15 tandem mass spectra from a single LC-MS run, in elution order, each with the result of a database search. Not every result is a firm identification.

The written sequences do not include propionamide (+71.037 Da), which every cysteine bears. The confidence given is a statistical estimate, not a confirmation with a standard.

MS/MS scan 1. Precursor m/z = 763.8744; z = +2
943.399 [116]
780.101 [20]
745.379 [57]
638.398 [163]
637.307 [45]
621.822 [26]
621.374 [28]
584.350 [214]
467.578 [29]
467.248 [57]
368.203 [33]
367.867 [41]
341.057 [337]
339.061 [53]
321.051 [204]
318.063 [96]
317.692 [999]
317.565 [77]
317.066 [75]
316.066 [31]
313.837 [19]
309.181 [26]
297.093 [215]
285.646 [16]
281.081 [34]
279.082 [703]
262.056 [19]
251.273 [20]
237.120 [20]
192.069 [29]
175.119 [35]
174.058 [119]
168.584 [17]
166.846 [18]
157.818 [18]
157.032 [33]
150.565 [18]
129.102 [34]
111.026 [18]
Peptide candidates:
1. KGPSEDDVDPPKSR	tentative
Marked peaks:
* 175.12 = y1
* 584.35 = y5
* 943.40 = b9

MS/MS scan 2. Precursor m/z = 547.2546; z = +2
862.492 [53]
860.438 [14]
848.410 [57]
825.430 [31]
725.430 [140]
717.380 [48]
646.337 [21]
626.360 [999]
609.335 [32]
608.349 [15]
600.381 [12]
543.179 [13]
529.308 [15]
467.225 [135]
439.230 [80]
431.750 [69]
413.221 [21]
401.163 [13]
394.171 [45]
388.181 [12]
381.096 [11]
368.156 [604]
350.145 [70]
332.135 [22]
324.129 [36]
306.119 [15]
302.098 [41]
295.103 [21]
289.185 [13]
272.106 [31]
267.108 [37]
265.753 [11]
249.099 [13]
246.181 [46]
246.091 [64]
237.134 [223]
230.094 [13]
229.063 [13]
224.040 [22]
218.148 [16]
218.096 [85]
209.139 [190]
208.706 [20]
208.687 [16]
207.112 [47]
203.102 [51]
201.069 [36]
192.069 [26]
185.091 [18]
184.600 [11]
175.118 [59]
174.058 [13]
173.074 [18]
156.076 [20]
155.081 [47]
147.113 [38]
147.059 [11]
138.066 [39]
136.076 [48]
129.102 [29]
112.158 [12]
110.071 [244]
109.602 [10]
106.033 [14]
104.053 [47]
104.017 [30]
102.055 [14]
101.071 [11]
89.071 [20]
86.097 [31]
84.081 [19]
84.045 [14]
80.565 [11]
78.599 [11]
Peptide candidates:
1. ACMAVEEAAK	good
Modified residues: only the fixed ones
Error: +0.3 ppm
Backbone bonds with an ion: 6 of 9
Protein match: Zinc finger SWIM domain-containing protein 8 (Zswim8, Q3UHH1)
Marked peaks:
* 84.05 = E-H2O immonium
* 84.08 = K-NH3 immonium
* 102.06 = E immonium
* 104.05 = M immonium
* 129.10 = y1-H2O
* 147.11 = y1
* 218.10 = a2
* 218.15 = y2
* 246.09 = b2
* 289.19 = y3
* 646.34 = y6
* 717.38 = y7
* 848.41 = y8
Another precursor seems to contribute: TEHVPSGPLR (2+), giving y1 175.12, b3 368.16, b4 467.23, y5 529.31, y6 626.36, y7 725.43

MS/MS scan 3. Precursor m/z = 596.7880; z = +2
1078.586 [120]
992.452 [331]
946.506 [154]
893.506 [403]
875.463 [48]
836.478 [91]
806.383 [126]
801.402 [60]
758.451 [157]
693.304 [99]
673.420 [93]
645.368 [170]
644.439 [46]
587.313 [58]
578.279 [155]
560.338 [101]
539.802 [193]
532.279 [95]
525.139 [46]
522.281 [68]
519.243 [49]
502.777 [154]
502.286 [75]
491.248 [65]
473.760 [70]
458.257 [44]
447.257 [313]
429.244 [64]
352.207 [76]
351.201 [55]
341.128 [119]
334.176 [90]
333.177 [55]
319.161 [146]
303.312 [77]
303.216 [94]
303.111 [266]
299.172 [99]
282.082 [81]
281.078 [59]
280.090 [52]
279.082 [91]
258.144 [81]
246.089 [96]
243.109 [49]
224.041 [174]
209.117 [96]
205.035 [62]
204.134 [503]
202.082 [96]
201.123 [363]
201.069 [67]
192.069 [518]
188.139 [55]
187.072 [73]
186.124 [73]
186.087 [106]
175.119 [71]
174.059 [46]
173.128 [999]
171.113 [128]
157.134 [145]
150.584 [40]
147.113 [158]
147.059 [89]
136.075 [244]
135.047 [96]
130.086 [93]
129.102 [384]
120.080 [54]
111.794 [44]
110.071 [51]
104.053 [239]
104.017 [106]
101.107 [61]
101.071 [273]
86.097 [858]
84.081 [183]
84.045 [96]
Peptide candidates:
1. SLGELDSSAEGK	firm
Modified residues: none
Error: -0.4 ppm
Backbone bonds with an ion: 9 of 11
Protein match: Microtubule cross-linking factor 1 (Mtcl1, Q3UHU5)
Marked peaks:
* 84.05 = E-H2O immonium
* 84.08 = K-NH3 immonium
* 86.10 = L/I immonium
* 101.11 = K immonium
* 129.10 = y1-H2O
* 130.09 = y1-NH3
* 147.11 = y1
* 173.13 = a2
* 186.12 = y2-H2O
* 201.12 = b2
* 204.13 = y2
* 258.14 = b3
* 333.18 = y3
* 491.25 = y5
* 578.28 = y6
* 693.30 = y7
* 806.38 = y8
* 992.45 = y10
Another precursor seems to contribute: IGQGYLIKDGK (2+), giving b2 171.11, b3 299.17, y3 319.16, y4 447.26, y5 560.34, y6 673.42, y8 893.51, y10 1078.59

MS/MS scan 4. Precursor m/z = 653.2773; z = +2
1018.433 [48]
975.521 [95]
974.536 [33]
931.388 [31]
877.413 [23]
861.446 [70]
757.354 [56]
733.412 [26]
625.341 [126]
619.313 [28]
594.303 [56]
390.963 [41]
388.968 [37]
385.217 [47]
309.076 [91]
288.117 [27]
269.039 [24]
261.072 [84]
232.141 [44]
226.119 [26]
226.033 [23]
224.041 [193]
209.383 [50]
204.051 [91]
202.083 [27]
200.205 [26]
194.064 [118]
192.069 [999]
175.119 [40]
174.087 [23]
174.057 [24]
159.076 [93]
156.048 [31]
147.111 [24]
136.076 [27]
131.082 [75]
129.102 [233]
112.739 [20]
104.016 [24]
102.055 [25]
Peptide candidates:
1. SAESCYSQFGR	good
Modified residues: only the fixed ones
Error: -4.2 ppm
Backbone bonds with an ion: 6 of 10
Protein match: Histone-lysine N-methyltransferase SETD2 (Setd2, E9Q5F9)
Marked peaks:
* 102.06 = E immonium
* 131.08 = a2
* 136.08 = Y immonium
* 159.08 = b2
* 175.12 = y1
* 232.14 = y2
* 288.12 = b3
* 594.30 = y5
* 757.35 = y6
* 1018.43 = y8

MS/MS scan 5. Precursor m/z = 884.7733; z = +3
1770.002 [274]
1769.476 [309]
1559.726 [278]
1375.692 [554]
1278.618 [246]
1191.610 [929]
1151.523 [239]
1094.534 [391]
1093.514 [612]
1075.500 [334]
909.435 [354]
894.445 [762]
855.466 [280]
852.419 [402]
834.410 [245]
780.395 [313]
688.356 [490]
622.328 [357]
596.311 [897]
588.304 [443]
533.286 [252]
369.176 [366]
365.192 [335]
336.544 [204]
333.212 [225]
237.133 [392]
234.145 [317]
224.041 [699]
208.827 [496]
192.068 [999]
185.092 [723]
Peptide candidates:
1. VHQSVATEGPSPSPSPSLSSTQSAVSK	good
Modified residues: none
Error: -2.2 ppm
Backbone bonds with an ion: 11 of 26
Protein match: NADH dehydrogenase [ubiquinone] iron-sulfur protein 7, mitochondrial (Ndufs7, Q9DC70)
Marked peaks:
* 185.09 = int(PS)
* 234.15 = y2
* 237.13 = b2
* 333.21 = y3
* 365.19 = b3
* 369.18 = int(PSPS)
* 533.29 = b5-H2O
* 596.31 = y12^2
* 622.33 = b6
* 688.36 = y14^2
* 780.40 = y16^2
* 834.41 = b8-H2O
* 852.42 = b8
* 894.45 = y9
* 909.44 = b9
* 1075.50 = b11-H2O
* 1093.51 = b11
* 1191.61 = y12
* 1375.69 = y14

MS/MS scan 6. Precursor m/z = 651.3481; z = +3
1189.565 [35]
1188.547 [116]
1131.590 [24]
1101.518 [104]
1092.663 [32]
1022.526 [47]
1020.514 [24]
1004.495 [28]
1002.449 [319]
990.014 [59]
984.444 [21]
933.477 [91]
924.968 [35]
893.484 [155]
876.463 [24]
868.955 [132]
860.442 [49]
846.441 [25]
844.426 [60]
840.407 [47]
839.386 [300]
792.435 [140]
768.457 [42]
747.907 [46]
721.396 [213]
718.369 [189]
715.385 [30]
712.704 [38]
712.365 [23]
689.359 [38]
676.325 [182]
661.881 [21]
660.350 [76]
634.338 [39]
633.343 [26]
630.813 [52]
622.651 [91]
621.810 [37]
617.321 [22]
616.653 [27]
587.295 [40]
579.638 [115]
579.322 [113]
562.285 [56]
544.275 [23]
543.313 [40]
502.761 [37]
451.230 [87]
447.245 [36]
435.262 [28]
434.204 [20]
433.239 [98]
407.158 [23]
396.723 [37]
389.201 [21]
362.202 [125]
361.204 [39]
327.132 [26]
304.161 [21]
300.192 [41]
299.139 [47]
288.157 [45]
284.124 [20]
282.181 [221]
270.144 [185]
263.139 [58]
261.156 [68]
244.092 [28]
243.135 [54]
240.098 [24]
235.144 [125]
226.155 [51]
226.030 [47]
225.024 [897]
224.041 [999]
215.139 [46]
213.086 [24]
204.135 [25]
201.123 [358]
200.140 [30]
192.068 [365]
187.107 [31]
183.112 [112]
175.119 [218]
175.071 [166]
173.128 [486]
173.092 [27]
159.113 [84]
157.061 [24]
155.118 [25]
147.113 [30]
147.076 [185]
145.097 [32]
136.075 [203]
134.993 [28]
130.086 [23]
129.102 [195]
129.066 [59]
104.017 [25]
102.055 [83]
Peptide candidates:
1. SLEQGDETPKVPKPDALK	good
Modified residues: none
Error: -1.9 ppm
Backbone bonds with an ion: 7 of 17
Protein match: Protein PRRC2A (Prrc2a, Q7TSC1)
Marked peaks:
* 102.06 = E immonium
* 129.10 = y1-H2O
* 130.09 = y1-NH3
* 147.11 = y1
* 173.13 = a2
* 183.11 = b2-H2O
* 201.12 = b2
* 543.31 = y5
* 661.88 = y12^2
* 747.91 = y14^2
* 768.46 = y7
* 876.46 = y16^2
* 1092.66 = y10
Another precursor seems to contribute: ISVYYNEATGGK (2+), giving y2 204.14, y3 261.16, b3 300.19, y4 362.20, y5 433.24, y6 562.29, y7 676.33, y8 839.39, y9 1002.45, y10 1101.52, y11 1188.55

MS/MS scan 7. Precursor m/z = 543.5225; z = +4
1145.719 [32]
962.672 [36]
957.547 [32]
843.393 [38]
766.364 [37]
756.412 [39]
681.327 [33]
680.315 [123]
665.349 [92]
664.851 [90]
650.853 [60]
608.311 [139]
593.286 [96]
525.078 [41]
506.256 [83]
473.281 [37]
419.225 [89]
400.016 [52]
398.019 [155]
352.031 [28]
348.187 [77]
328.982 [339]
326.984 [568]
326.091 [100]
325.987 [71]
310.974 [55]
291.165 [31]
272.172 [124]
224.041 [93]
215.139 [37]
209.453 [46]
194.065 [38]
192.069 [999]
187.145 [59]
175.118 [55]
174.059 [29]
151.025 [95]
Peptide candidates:
1. KEDLFGRPSQGLYSSSAGSGK	good
Modified residues: none
Error: -2.1 ppm
Backbone bonds with an ion: 8 of 20
Protein match: E3 ubiquitin-protein ligase UBR5 (Ubr5, Q80TP3)
Marked peaks:
* 291.17 = y3
* 348.19 = y4
* 419.23 = y5
* 506.26 = y6
* 593.29 = y7
* 608.31 = b11^2
* 664.85 = b12^2
* 665.35 = b12^2+i
* 680.32 = y8
* 843.39 = y9

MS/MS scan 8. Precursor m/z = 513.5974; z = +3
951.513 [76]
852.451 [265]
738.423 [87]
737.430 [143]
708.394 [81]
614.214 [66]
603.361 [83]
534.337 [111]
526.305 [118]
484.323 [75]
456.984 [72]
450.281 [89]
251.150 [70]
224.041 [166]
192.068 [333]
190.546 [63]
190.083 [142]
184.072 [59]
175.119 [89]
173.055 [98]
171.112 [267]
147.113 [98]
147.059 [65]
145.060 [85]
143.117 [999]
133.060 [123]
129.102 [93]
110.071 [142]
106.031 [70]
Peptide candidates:
1. GLGSGDTVDSSIFRK	good
Modified residues: none
Error: -2.1 ppm
Backbone bonds with an ion: 6 of 14
Protein match: Signal-induced proliferation-associated 1-like protein 3 (Sipa1l3, G3X9J0)
Marked peaks:
* 129.10 = y1-H2O
* 143.12 = a2
* 145.06 = int(GS)
* 147.11 = y1
* 171.11 = b2
* 173.06 = int(GD)
* 450.28 = y3
* 737.43 = y6
* 852.45 = y7
* 951.51 = y8

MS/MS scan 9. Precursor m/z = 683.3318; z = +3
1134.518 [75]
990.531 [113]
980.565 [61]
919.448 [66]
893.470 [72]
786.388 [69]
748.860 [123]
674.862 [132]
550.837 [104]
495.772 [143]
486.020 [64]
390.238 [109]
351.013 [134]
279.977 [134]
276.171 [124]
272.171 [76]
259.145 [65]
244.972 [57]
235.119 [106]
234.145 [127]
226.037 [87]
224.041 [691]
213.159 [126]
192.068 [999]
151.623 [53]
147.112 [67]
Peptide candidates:
1. FKFEPHQESGWLGDGVSK	good
Modified residues: none
Error: -3.1 ppm
Backbone bonds with an ion: 6 of 17
Protein match: Microtubule cross-linking factor 1 (Mtcl1, Q3UHU5)
Marked peaks:
* 147.11 = y1
* 234.15 = y2
* 259.15 = b2-NH3
* 276.17 = b2
* 390.24 = y4
* 748.86 = y14^2
* 786.39 = b6

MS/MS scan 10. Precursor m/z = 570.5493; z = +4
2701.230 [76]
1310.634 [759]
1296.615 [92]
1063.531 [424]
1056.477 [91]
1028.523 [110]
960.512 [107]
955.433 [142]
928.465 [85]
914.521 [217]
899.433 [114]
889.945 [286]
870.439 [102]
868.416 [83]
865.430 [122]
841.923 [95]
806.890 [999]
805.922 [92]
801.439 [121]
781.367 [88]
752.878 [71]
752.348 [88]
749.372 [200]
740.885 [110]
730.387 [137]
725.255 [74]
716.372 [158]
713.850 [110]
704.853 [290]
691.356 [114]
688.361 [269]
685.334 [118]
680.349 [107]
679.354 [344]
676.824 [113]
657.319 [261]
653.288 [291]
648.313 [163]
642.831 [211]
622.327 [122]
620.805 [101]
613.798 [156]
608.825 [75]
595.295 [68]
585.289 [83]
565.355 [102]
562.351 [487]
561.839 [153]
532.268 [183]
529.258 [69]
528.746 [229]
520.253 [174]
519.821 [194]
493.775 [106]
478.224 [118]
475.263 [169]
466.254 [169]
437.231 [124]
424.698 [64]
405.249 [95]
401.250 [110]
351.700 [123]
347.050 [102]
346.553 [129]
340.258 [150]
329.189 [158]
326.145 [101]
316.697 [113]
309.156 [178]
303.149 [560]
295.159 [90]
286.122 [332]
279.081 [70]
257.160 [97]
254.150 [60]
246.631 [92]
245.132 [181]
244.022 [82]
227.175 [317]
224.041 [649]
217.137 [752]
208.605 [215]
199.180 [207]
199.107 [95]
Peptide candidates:
1. MLAGKPPVEGHVPTWGFNSVR	good
Modified residues: none
Error: +0.0 ppm
Backbone bonds with an ion: 7 of 20
Protein match: ADP-ribosylation factor-like protein 10 (Arl10, Q9QXJ4)
Marked peaks:
* 217.14 = a2
* 245.13 = b2
* 257.16 = y2-NH3
* 424.70 = y7-NH3^2
* 475.26 = y4
* 532.27 = y9^2
* 608.83 = b12^2
* 622.33 = y5
* 679.35 = y6
* 865.43 = y7
* 889.95 = y16^2
* 1063.53 = y9
Another precursor seems to contribute: STHPPPLPAKEEPVEALTSSWEHGPR (5+), giving b3 326.15, y4 466.25, b5 520.25, y5 595.30, b7 730.39, y6 781.37, y8 955.43, y9 1056.48

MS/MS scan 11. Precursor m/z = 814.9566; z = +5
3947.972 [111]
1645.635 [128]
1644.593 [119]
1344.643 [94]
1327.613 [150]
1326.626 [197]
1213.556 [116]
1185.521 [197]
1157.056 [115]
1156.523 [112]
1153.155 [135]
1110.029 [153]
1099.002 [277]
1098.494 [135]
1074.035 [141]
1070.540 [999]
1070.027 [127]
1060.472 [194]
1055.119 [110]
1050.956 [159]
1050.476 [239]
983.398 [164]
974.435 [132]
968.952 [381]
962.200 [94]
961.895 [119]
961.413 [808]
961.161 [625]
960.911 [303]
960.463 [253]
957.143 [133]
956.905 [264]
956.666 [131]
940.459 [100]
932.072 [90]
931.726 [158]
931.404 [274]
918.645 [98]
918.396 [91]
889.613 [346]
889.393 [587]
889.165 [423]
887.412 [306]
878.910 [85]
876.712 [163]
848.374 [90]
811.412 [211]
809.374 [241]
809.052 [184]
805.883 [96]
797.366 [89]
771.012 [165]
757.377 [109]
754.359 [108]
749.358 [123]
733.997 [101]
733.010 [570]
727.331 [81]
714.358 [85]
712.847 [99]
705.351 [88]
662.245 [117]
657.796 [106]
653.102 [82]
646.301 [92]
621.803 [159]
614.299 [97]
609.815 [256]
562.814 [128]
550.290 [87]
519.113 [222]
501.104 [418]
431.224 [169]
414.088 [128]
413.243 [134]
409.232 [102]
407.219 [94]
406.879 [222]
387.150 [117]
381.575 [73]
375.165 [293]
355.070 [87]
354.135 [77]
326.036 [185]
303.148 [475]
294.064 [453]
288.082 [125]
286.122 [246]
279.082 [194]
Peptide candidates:
1. MVGDDPYNPYKYSDDNPYYNYYDTYERPRPGSR	good
Modified residues: none
Error: -0.6 ppm
Backbone bonds with an ion: 11 of 32
Protein match: Protein-lysine 6-oxidase (Lox, P28301)
Marked peaks:
* 288.08 = int(GDD)
* 375.17 = int(PYN)
* 387.15 = int(VGDD)
* 406.88 = y10^3
* 413.24 = y7^2
* 550.29 = y9-H2O^2
* 609.82 = y10^2
* 646.30 = y15^3
* 733.01 = y17^3
* 771.01 = y18^3
* 809.37 = y19^3
* 876.71 = y21^3
* 878.91 = y14-NH3^2
* 887.41 = y14^2
* 968.95 = y15^2
* 1050.48 = y16^2
* 1060.47 = y25^3
* 1098.49 = y26^3
* 1099.00 = y17^2
* 1213.56 = y19^2

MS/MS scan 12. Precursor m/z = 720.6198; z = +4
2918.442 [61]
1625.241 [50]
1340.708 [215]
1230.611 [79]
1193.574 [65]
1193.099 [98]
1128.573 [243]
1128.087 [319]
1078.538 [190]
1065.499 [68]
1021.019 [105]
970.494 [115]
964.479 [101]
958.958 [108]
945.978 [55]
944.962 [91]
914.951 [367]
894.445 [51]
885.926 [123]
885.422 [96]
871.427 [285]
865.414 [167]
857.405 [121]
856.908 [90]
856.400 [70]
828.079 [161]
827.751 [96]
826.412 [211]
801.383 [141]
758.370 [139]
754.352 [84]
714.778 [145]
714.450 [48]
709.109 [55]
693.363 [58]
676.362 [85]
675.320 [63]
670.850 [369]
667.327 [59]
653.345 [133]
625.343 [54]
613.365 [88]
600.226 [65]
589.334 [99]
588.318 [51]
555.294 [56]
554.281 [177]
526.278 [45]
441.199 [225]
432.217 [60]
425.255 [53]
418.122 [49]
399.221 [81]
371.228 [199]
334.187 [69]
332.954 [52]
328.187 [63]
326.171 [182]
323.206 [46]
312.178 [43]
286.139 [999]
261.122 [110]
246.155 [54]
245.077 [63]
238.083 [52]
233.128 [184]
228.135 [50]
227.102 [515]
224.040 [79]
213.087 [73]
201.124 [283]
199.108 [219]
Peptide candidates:
1. GLDIPEVDLVVQSCPPKDVESYIHR	firm
Modified residues: only the fixed ones
Error: -1.2 ppm
Backbone bonds with an ion: 13 of 24
Protein match: Nucleolar RNA helicase 2 (Ddx21, Q9JIK5)
Marked peaks:
* 286.14 = b3
* 312.18 = y2
* 323.21 = int(PPK)
* 326.17 = int(DIP)
* 328.19 = int(VDL)
* 371.23 = a4
* 399.22 = b4
* 425.26 = y3
* 441.20 = int(PEVD)
* 554.28 = int(PEVDL)
* 588.32 = y4
* 653.35 = int(PEVDLV)
* 670.85 = y11^2
* 801.38 = y13^2
* 827.75 = y21^3
* 828.08 = y21^3+i
* 856.40 = y14-H2O^2
* 856.91 = y14-NH3^2
* 857.41 = y14-NH3^2+i
* 865.41 = y14^2
* 914.95 = y15^2
* 964.48 = y16^2
* 1021.02 = y17^2
* 1078.54 = y18^2
* 1128.09 = y19^2
* 1128.57 = y9-H2O
* 1340.71 = y11

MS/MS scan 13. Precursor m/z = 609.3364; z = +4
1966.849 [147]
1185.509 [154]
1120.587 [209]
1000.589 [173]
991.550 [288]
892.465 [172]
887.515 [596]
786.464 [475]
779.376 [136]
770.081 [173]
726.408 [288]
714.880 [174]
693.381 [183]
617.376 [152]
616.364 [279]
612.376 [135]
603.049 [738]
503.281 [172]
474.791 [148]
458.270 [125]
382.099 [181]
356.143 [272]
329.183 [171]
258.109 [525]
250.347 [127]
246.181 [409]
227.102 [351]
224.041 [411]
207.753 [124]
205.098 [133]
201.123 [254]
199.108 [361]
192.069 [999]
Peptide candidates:
1. GAEVEDLRAHIDKLTGILQEVK	good
Modified residues: none
Error: -2.6 ppm
Backbone bonds with an ion: 8 of 21
Protein match: Kinesin-like protein KIF1C (Kif1c, O35071)
Marked peaks:
* 246.18 = y2
* 258.11 = b3
* 503.28 = y4
* 616.36 = y5
* 693.38 = y18^3
* 726.41 = y19^3
* 786.46 = y7
* 887.52 = y8
* 1000.59 = y9

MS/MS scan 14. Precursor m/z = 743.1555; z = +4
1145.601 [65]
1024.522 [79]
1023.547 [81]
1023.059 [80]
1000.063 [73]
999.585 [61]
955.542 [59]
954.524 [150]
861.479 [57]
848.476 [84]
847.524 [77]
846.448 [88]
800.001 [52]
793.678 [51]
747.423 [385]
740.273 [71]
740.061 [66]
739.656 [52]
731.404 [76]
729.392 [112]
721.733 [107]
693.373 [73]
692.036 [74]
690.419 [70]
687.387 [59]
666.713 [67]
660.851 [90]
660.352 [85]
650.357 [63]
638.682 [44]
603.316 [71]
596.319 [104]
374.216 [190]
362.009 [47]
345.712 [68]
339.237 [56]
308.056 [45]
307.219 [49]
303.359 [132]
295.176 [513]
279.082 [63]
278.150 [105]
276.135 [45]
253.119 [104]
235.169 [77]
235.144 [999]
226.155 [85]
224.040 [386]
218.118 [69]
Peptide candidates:
1. SNPKVWNVHSVLNVLHSLVDKSNINR	good
Modified residues: none
Error: -2.2 ppm
Backbone bonds with an ion: 8 of 25
Protein match: Eukaryotic translation initiation factor 3 subunit L (Eif3l, Q8QZY1)
Marked peaks:
* 603.32 = y5
* 729.39 = b13-H2O^2
* 731.40 = y6
* 846.45 = y7
* 848.48 = y22^3
* 861.48 = y15^2
* 954.52 = y17^2
* 1023.06 = y18^2
* 1145.60 = y10

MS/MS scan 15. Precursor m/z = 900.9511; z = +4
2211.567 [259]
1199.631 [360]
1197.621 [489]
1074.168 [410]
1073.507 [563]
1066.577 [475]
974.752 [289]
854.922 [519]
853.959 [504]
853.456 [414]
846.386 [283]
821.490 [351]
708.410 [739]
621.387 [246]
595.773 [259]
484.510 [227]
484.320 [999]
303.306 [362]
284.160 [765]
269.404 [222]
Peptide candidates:
1. SVPVSSGGEGETSPHSLEASPLGQLMNMLSHPVIR	good
Modified residues: none
Error: +1.1 ppm
Backbone bonds with an ion: 9 of 34
Protein match: E3 ubiquitin-protein ligase HUWE1 (Huwe1, Q7TMY8)
Marked peaks:
* 284.16 = b3
* 484.32 = y4
* 621.39 = y5
* 708.41 = y6
* 821.49 = y7
* 853.46 = y15^2
* 853.96 = y15^2+i
* 1066.58 = y9
* 1073.51 = y31^3
* 1197.62 = y10

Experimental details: Organism(s): Mus musculus. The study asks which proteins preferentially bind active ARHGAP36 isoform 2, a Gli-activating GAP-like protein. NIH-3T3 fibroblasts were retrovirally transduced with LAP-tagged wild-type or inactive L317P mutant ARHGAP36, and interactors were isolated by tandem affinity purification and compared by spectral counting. The sample: strain: NIH-3T3; material: fibroblast cells; treatment: retroviral transduction of ARHGAP36-LAP; time: 24 hours after transduction; medium: DMEM with 10% calf serum; extract: LAP tandem affinity purification (anti-GFP and S-protein beads), on-bead digest. The protease here was trypsin.